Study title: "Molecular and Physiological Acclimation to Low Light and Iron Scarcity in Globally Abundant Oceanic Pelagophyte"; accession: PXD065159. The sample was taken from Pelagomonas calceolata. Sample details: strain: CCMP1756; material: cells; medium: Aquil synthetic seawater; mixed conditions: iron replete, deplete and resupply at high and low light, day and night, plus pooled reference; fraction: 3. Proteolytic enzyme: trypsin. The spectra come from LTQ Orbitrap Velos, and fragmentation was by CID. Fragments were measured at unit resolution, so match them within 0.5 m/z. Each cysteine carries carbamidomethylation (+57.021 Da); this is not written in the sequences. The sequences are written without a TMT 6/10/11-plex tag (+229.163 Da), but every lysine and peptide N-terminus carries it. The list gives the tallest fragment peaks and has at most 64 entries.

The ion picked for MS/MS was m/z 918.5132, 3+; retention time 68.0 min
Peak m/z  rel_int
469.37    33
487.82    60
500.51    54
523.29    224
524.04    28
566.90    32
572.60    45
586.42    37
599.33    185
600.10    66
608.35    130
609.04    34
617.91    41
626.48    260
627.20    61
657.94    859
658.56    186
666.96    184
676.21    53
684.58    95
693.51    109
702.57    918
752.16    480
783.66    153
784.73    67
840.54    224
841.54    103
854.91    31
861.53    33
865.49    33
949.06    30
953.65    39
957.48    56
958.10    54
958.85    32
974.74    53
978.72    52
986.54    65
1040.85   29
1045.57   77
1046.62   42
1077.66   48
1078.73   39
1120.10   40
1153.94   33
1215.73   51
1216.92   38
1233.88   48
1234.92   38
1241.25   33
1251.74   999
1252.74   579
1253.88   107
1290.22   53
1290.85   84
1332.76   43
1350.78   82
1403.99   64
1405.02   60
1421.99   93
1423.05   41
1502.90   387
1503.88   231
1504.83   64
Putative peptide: LGTASSDLASTVAVPNSLGPGELLVR - firm
Modifications: only the fixed ones
Intensity explained: 65%
Precursor neutral mass: 2752.518 Da
Order not shown by the fragments: L1-D7, L8-A9, S10-V12, P15-S17, P20-E22, L23-V25
Interpreted peaks:
500.51 y4
523.29 b9 2+
626.48 y12 2+
666.96 y13-H2O 2+ or b12 2+
693.51 b13-H2O 2+
702.57 b13 2+
752.16 b14 2+
783.66 y7
784.73 y7 M+1
840.54 y8
841.54 y8 M+1
861.53 b7
953.65 y9
1045.57 b9
1046.62 b9 M+1
1215.73 b11-H2O
1216.92 b11-H2O M+1
1251.74 y12
1252.74 y12 M+1
1290.22 b25 2+
1332.76 b12
1350.78 y13
1421.99 y14
1423.05 y14 M+1
1502.90 b14
1503.88 b14 M+1